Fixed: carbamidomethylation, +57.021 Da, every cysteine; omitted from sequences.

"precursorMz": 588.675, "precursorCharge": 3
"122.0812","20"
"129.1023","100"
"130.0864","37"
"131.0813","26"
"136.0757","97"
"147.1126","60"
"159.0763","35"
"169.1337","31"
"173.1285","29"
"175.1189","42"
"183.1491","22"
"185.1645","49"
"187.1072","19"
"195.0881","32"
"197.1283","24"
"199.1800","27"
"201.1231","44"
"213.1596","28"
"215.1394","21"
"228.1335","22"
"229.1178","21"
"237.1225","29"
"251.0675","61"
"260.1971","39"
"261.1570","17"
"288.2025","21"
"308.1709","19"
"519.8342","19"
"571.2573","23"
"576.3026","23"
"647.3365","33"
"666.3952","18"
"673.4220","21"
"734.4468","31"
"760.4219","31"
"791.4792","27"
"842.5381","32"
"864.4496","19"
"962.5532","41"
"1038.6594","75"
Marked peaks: y1-H2O (129.10), y10 (1038.66), y1 (147.11), y2 (260.20), y1-NH3 (130.09), b2 (159.08), y8 (842.54), a2 (131.08), y13 2+ (673.42), y10 2+ (519.83), internal-LGH (308.17)
First choice: GTM(ox)LLGHPVADLAVILK - 90%
Modifications: oxidation on M3; Explained intensity: 34%; Cleavages seen: 6 of 16; Measured neutral mass: 1763.003 Da

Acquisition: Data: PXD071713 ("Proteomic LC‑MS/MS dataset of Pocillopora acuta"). Sample from Pocillopora acuta. Digestion enzyme: trypsin. The mass spectrometer used was Q Exactive HF, with HCD as the fragmentation method.